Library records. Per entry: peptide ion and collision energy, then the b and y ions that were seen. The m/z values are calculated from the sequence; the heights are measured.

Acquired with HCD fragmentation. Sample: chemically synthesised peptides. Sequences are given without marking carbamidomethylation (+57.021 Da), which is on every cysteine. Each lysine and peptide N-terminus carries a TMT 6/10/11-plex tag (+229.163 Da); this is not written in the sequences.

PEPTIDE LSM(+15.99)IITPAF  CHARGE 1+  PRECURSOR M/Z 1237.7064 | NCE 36
mz: 237.123, abundance: 18, label: y2
mz: 334.176, abundance: 182, label: y3
mz: 343.254, abundance: 618, label: b1
mz: 430.286, abundance: 799, label: b2
mz: 435.224, abundance: 54, label: y4
mz: 577.322, abundance: 999, label: b3
mz: 690.406, abundance: 708, label: b4
mz: 803.490, abundance: 472, label: b5
mz: 904.538, abundance: 218, label: b6

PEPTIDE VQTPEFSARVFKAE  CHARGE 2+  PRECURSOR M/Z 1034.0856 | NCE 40
mz: 329.239, abundance: 989, label: b1
mz: 457.297, abundance: 999, label: b2
mz: 558.345, abundance: 360, label: b3
mz: 576.355, abundance: 140, label: y3
mz: 623.343, abundance: 40, label: b9^2
mz: 642.369, abundance: 60, label: y9^2
mz: 723.424, abundance: 170, label: y4
mz: 755.417, abundance: 50, label: y11^2
mz: 784.440, abundance: 110, label: b5
mz: 822.492, abundance: 120, label: y5
mz: 869.970, abundance: 40, label: y13^2
mz: 925.040, abundance: 40, label: b12^2
mz: 931.509, abundance: 40, label: b6
mz: 1018.541, abundance: 50, label: b7
mz: 1049.630, abundance: 40, label: y7
mz: 1136.662, abundance: 40, label: y8
mz: 1283.731, abundance: 90, label: y9
mz: 1491.816, abundance: 20, label: b11
mz: 1509.826, abundance: 150, label: y11
mz: 1610.874, abundance: 40, label: y12
mz: 1738.932, abundance: 30, label: y13

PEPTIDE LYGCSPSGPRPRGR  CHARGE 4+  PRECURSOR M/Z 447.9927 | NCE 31
mz: 175.119, abundance: 70, label: y1
mz: 232.140, abundance: 20, label: y2
mz: 327.190, abundance: 330, label: y9^3
mz: 343.254, abundance: 240, label: b1
mz: 356.200, abundance: 160, label: y10^3
mz: 369.728, abundance: 20, label: y6^2
mz: 398.238, abundance: 60, label: y7^2
mz: 409.544, abundance: 40, label: y11^3
mz: 428.551, abundance: 20, label: y12^3
mz: 441.754, abundance: 190, label: y8^2
mz: 482.905, abundance: 20, label: y13^3
mz: 485.294, abundance: 20, label: y4
mz: 490.281, abundance: 999, label: y9^2
mz: 506.318, abundance: 250, label: b2
mz: 533.797, abundance: 370, label: y10^2
mz: 563.339, abundance: 440, label: b3
mz: 613.812, abundance: 100, label: y11^2
mz: 642.323, abundance: 100, label: y12^2
mz: 723.370, abundance: 220, label: b4
mz: 723.855, abundance: 50, label: y13^2
mz: 810.402, abundance: 100, label: b5

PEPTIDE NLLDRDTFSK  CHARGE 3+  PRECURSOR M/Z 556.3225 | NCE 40
mz: 305.692, abundance: 30, label: y3^2
mz: 344.213, abundance: 539, label: b1
mz: 376.276, abundance: 509, label: y1
mz: 421.258, abundance: 180, label: b5^2
mz: 457.297, abundance: 649, label: b2
mz: 463.308, abundance: 999, label: y2
mz: 478.772, abundance: 440, label: b6^2
mz: 491.780, abundance: 759, label: y6^2
mz: 529.296, abundance: 70, label: b7^2
mz: 549.293, abundance: 60, label: y7^2
mz: 570.381, abundance: 380, label: b3
mz: 602.830, abundance: 40, label: b8^2
mz: 605.835, abundance: 90, label: y8^2
mz: 610.376, abundance: 400, label: y3
mz: 646.346, abundance: 60, label: b9^2
mz: 662.377, abundance: 120, label: y9^2
mz: 685.408, abundance: 529, label: b4
mz: 711.424, abundance: 310, label: y4
mz: 826.451, abundance: 200, label: y5
mz: 956.536, abundance: 20, label: b6
mz: 1204.652, abundance: 10, label: b8

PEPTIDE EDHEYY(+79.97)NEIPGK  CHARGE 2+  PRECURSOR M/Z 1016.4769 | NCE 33
mz: 359.213, abundance: 60, label: b1
mz: 376.276, abundance: 80, label: y1
mz: 433.297, abundance: 40, label: y2
mz: 474.240, abundance: 370, label: b2
mz: 530.350, abundance: 999, label: y3
mz: 611.299, abundance: 80, label: b3
mz: 630.742, abundance: 10, label: b7^2
mz: 643.434, abundance: 100, label: y4
mz: 695.263, abundance: 30, label: b8^2
mz: 740.341, abundance: 120, label: b4
mz: 772.477, abundance: 20, label: y5
mz: 886.520, abundance: 30, label: y6
mz: 903.405, abundance: 50, label: b5
mz: 1129.549, abundance: 20, label: y7
mz: 1146.434, abundance: 10, label: b6
mz: 1260.477, abundance: 10, label: b7
mz: 1292.613, abundance: 20, label: y8
mz: 1389.520, abundance: 60, label: b8
mz: 1502.604, abundance: 60, label: b9
mz: 1558.714, abundance: 20, label: y10

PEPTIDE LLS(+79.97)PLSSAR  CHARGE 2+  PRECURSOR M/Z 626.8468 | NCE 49
mz: 175.119, abundance: 869, label: y1
mz: 246.156, abundance: 160, label: y2
mz: 333.188, abundance: 120, label: y3
mz: 343.254, abundance: 999, label: b1
mz: 420.220, abundance: 170, label: y4
mz: 456.338, abundance: 290, label: b2
mz: 533.304, abundance: 50, label: y5
mz: 630.357, abundance: 280, label: y6

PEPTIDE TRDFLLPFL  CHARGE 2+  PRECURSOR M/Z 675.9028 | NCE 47
mz: 132.102, abundance: 111, label: y1
mz: 279.170, abundance: 888, label: y2
mz: 331.218, abundance: 185, label: b1
mz: 375.211, abundance: 999, label: b4^2
mz: 376.223, abundance: 222, label: y3
mz: 431.753, abundance: 629, label: b5^2
mz: 487.319, abundance: 222, label: b2
mz: 488.295, abundance: 259, label: b6^2
mz: 536.821, abundance: 74, label: b7^2
mz: 602.346, abundance: 592, label: b3
mz: 749.414, abundance: 518, label: b4
mz: 862.498, abundance: 481, label: b5
mz: 975.582, abundance: 111, label: b6

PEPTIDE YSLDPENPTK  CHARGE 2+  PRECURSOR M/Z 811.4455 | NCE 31
mz: 376.276, abundance: 80, label: y1
mz: 393.234, abundance: 110, label: b1
mz: 477.323, abundance: 10, label: y2
mz: 480.266, abundance: 60, label: b2
mz: 574.376, abundance: 230, label: y3
mz: 593.350, abundance: 80, label: b3
mz: 688.419, abundance: 110, label: y4
mz: 708.377, abundance: 999, label: b4
mz: 817.462, abundance: 20, label: y5
mz: 914.514, abundance: 859, label: y6
mz: 934.472, abundance: 80, label: b6
mz: 1029.541, abundance: 70, label: y7
mz: 1048.515, abundance: 100, label: b7
mz: 1142.625, abundance: 30, label: y8
mz: 1229.657, abundance: 70, label: y9
mz: 1246.615, abundance: 20, label: b9

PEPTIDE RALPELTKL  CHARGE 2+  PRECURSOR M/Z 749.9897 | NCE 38
mz: 386.271, abundance: 759, label: b1
mz: 457.308, abundance: 230, label: b2
mz: 489.360, abundance: 330, label: y2
mz: 521.839, abundance: 220, label: y7^2
mz: 570.393, abundance: 370, label: b3
mz: 590.407, abundance: 320, label: y3
mz: 684.442, abundance: 799, label: b8^2
mz: 703.492, abundance: 509, label: y4
mz: 796.488, abundance: 559, label: b5
mz: 929.587, abundance: 999, label: y6
mz: 1010.620, abundance: 130, label: b7
mz: 1042.671, abundance: 250, label: y7
mz: 1113.708, abundance: 490, label: y8

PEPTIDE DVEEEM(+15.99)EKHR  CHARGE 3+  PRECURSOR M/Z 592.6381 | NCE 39
mz: 175.119, abundance: 999, label: y1
mz: 312.178, abundance: 100, label: y2
mz: 335.222, abundance: 333, label: y3^2
mz: 345.197, abundance: 300, label: b1
mz: 399.743, abundance: 100, label: y4^2
mz: 444.266, abundance: 133, label: b2
mz: 473.261, abundance: 133, label: y5^2
mz: 537.782, abundance: 100, label: y6^2
mz: 573.308, abundance: 333, label: b3
mz: 602.303, abundance: 67, label: y7^2
mz: 702.351, abundance: 400, label: b4
mz: 716.359, abundance: 100, label: y9^2
mz: 732.868, abundance: 100, label: b8^2
mz: 801.398, abundance: 333, label: b9^2
mz: 831.393, abundance: 233, label: b5

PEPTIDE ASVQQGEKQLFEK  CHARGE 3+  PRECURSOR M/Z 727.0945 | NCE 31
mz: 301.207, abundance: 500, label: b1
mz: 376.276, abundance: 708, label: y1
mz: 388.239, abundance: 333, label: b2
mz: 487.308, abundance: 375, label: b3
mz: 505.318, abundance: 416, label: y2
mz: 615.366, abundance: 375, label: b4
mz: 625.897, abundance: 874, label: y6^2
mz: 643.877, abundance: 666, label: b8^2
mz: 652.387, abundance: 833, label: y3
mz: 690.419, abundance: 125, label: y7^2
mz: 707.906, abundance: 999, label: b9^2
mz: 718.929, abundance: 791, label: y8^2
mz: 743.425, abundance: 291, label: b5
mz: 764.448, abundance: 833, label: b10^2
mz: 765.471, abundance: 624, label: y4
mz: 782.959, abundance: 458, label: y9^2
mz: 800.446, abundance: 83, label: b6
mz: 837.983, abundance: 458, label: b11^2
mz: 846.988, abundance: 500, label: y10^2
mz: 893.529, abundance: 375, label: y5
mz: 896.522, abundance: 333, label: y11^2
mz: 902.504, abundance: 833, label: b12^2
mz: 929.489, abundance: 458, label: b7
mz: 940.038, abundance: 958, label: y12^2